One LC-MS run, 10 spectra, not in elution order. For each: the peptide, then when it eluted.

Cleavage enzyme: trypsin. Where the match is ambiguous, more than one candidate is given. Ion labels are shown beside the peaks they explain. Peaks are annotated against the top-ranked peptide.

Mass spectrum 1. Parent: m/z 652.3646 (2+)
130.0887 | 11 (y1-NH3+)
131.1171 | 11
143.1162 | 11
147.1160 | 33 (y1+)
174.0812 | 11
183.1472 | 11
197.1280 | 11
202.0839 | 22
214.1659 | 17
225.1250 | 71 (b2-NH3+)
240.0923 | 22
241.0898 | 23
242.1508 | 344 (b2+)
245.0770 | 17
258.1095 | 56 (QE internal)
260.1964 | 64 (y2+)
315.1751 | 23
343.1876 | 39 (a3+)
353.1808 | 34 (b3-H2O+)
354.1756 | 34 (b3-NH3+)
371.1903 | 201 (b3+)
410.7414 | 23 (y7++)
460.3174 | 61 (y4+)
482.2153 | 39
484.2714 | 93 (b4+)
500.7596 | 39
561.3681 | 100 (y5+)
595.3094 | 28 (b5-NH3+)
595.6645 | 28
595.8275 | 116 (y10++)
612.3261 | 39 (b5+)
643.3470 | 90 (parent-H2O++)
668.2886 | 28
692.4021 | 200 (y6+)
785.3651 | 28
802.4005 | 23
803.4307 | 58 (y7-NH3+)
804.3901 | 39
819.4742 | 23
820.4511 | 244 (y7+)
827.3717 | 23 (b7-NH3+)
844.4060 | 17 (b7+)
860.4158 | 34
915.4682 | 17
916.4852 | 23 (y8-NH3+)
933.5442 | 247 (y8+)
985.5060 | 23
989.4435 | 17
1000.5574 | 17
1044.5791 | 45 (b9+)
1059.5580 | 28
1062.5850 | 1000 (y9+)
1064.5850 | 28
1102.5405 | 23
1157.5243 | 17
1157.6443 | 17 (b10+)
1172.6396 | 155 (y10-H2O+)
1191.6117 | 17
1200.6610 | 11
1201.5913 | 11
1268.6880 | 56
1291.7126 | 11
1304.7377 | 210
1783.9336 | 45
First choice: IQELQMTTVLK
P(correct): 99%
Other candidates: nothing close
RT: 42.3 min

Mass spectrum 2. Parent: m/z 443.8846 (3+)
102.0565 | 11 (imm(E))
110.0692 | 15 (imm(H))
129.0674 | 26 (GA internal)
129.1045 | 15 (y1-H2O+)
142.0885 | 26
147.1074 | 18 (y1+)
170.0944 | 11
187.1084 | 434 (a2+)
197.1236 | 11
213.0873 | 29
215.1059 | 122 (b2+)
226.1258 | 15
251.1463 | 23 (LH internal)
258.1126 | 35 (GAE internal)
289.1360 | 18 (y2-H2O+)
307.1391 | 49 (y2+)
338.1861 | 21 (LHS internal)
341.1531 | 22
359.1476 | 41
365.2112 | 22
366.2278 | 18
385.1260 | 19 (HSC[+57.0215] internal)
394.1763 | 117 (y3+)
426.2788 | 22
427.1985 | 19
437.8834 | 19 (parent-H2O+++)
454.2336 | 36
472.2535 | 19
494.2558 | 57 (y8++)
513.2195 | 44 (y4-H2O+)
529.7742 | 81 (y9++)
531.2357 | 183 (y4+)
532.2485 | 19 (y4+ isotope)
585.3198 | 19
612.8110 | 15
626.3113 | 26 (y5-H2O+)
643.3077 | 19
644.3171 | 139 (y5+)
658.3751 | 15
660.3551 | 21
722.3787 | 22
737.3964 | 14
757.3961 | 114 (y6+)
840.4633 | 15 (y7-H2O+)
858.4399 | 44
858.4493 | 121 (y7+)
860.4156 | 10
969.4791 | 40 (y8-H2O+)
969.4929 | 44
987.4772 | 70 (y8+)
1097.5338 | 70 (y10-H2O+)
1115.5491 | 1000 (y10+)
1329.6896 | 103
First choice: DVGAETLLHSC[+57.0215]K
P(correct): 99%
Other candidates: nothing close
RT: 30.3 min

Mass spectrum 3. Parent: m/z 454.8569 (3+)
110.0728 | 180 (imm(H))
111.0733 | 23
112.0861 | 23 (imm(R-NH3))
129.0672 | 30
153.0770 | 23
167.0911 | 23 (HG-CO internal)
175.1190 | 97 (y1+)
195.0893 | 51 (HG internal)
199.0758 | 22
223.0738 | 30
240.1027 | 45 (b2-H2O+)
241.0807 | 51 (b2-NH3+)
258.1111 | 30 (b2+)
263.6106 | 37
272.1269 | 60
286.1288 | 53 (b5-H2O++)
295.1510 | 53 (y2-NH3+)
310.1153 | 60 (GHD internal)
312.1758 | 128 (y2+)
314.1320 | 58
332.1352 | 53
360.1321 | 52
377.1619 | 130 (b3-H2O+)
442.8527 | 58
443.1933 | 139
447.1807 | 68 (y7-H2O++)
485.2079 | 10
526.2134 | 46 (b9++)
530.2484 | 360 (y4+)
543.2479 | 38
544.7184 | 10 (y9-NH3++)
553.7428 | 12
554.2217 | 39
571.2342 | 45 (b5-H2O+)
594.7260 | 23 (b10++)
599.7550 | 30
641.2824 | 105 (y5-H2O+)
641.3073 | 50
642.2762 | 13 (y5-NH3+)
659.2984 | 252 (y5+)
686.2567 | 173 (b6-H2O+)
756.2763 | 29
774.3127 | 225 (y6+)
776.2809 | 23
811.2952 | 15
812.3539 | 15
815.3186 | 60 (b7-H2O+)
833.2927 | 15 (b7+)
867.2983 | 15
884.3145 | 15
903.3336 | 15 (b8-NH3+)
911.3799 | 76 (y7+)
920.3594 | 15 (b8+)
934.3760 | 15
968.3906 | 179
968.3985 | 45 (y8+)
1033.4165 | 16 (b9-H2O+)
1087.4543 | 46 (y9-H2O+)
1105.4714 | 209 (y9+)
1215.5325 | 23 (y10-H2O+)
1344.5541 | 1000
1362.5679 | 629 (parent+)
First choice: EQHGHDESMHR
P(correct): 99%
Other candidates: nothing close
RT: 8.9 min

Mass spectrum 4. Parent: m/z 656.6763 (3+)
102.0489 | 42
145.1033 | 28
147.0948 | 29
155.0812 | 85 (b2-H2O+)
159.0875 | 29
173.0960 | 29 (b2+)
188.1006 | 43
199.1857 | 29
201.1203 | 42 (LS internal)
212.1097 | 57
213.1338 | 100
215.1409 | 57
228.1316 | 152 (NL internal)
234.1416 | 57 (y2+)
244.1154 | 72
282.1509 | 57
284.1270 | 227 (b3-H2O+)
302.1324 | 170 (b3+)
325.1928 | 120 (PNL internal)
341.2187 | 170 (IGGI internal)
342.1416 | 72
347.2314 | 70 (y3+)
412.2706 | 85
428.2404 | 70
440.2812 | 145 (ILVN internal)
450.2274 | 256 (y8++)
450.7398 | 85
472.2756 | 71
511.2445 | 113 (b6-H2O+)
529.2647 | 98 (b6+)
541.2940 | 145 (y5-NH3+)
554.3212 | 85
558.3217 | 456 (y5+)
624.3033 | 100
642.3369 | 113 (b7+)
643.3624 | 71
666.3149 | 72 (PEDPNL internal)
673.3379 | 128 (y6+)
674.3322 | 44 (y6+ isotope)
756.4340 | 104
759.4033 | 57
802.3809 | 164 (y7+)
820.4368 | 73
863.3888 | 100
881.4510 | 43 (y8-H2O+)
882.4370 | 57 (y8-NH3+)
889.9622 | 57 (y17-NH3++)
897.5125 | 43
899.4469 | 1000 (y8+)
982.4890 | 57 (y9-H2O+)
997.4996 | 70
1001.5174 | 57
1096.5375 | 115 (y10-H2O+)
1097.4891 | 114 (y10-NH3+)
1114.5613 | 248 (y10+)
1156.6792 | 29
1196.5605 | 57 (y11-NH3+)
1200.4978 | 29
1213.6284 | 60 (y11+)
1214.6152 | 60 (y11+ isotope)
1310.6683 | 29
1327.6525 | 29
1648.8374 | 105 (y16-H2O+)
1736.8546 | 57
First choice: ATEIGGILVNTPEDPNLSK
P(correct): 99%
Other candidates: nothing close
RT: 50.0 min

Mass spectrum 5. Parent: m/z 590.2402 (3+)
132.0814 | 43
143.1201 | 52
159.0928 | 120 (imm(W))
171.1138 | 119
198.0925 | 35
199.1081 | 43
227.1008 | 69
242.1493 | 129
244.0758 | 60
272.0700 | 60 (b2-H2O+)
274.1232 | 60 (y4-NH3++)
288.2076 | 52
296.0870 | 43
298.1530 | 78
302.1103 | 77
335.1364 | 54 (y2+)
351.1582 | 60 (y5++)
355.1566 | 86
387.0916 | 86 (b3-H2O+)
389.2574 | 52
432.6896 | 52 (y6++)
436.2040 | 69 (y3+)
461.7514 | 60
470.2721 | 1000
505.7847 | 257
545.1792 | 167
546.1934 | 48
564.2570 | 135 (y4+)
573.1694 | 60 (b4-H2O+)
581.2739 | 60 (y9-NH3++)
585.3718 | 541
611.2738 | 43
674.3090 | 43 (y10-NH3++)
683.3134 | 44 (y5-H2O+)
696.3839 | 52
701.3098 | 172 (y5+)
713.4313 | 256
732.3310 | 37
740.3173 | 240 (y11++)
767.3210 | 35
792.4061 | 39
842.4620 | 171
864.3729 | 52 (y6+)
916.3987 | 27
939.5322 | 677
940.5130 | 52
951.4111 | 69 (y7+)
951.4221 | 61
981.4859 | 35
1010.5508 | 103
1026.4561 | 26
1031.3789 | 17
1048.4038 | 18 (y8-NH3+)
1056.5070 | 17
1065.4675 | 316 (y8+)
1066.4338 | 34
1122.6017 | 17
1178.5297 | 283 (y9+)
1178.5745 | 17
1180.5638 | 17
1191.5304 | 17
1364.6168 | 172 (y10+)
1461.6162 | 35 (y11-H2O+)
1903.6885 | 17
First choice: EC[+57.0215]DWLNSYHQTC[+57.0215]R
P(correct): 99%
Other candidates: nothing close
RT: 33.2 min

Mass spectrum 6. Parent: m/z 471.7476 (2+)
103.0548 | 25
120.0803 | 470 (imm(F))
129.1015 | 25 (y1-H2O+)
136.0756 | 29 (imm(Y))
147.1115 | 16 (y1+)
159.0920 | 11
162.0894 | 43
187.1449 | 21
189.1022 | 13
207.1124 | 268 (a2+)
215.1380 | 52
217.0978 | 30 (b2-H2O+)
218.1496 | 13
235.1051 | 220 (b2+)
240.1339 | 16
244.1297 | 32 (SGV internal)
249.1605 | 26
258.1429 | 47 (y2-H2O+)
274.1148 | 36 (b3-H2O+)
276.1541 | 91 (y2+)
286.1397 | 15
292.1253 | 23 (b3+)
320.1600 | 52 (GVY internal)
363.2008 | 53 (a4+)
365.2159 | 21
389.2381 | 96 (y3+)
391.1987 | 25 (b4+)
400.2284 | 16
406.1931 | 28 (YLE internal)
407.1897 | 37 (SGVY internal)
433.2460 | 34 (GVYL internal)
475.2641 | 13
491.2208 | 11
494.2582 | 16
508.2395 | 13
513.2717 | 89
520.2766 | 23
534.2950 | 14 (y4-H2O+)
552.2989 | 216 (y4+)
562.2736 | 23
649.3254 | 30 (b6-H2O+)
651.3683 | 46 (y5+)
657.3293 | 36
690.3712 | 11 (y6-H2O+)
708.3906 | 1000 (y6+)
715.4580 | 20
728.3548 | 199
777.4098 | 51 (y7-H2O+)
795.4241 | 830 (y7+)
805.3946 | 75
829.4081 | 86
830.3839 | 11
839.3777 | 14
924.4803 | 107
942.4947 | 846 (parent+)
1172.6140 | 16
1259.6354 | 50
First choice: FSGVYLEK
P(correct): 99%
Other candidates: nothing close
RT: 30.8 min

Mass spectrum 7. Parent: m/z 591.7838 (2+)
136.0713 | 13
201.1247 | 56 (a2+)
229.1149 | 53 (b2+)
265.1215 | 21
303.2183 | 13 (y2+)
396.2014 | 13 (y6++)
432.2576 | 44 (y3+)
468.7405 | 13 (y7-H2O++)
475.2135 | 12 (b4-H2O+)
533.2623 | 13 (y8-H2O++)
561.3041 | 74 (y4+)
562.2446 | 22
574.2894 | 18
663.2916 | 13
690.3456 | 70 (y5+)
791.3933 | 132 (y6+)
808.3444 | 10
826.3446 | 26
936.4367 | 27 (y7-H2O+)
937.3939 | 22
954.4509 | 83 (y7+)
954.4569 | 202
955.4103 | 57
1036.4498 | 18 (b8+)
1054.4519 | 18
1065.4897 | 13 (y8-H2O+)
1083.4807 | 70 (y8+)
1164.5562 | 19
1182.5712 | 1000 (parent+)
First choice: VEYTEEERK
P(correct): 99%
Other candidates: nothing close
RT: 12.4 min

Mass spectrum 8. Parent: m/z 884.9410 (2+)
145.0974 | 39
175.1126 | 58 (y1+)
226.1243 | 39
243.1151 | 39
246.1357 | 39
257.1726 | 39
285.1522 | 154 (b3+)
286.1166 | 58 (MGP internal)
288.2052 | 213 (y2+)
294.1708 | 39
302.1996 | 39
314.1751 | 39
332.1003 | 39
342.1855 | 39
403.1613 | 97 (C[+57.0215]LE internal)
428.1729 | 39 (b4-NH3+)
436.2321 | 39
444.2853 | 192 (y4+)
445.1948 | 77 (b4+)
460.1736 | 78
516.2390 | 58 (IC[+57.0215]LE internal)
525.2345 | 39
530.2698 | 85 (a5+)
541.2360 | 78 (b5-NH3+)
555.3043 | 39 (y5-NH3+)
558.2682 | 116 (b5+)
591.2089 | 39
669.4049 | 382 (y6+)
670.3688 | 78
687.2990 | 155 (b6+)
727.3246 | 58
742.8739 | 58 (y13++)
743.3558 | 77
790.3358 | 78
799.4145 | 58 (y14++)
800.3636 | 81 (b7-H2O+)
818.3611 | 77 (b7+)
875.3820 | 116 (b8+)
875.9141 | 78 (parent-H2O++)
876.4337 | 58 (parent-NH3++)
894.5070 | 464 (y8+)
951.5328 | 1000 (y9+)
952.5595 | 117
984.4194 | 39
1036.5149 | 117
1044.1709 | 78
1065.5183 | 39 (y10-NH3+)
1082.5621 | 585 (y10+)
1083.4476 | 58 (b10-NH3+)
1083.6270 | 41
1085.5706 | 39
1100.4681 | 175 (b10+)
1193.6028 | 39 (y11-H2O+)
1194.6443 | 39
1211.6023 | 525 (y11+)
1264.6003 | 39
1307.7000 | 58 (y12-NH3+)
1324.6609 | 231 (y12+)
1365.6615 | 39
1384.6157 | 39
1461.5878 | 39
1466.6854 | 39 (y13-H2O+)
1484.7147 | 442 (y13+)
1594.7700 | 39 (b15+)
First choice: NGIC[+57.0215]LEMGPQPQGVLR
P(correct): 99%
Other candidates: nothing close
RT: 47.7 min

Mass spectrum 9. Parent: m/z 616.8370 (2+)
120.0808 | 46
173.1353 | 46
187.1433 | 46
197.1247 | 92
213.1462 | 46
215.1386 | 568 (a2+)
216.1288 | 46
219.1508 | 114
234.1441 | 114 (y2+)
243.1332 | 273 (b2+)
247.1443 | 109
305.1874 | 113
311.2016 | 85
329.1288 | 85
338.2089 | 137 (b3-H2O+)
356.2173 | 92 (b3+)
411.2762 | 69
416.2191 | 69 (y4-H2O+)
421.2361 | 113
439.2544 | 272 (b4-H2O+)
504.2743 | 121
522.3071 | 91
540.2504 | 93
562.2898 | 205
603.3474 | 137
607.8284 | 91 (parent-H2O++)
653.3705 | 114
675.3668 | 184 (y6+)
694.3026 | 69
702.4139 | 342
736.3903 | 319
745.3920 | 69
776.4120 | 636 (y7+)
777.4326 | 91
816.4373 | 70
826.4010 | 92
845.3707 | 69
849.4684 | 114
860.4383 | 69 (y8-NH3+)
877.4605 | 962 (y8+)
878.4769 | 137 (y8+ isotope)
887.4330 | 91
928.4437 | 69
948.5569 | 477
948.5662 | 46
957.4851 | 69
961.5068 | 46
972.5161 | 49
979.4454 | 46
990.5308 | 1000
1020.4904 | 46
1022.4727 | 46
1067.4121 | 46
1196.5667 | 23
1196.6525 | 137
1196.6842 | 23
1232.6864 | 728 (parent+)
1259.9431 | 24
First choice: ELLTTLQEASK
P(correct): 99%
Other candidates: nothing close
RT: 38.0 min

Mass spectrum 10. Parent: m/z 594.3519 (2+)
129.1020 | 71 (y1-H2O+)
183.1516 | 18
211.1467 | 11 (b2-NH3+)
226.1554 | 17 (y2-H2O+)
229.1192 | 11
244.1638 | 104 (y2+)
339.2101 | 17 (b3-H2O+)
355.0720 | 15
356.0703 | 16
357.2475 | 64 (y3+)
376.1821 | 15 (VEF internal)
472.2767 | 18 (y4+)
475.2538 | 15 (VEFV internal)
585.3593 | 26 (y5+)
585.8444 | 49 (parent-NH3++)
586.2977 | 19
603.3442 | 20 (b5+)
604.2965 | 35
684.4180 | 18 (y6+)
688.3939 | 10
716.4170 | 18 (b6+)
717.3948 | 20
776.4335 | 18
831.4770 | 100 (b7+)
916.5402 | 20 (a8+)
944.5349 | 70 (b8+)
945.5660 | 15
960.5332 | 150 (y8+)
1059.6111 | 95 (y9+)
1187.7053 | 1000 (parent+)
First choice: KVEFVLDLPK
P(correct): 99%
Other candidates: nothing close
RT: 43.1 min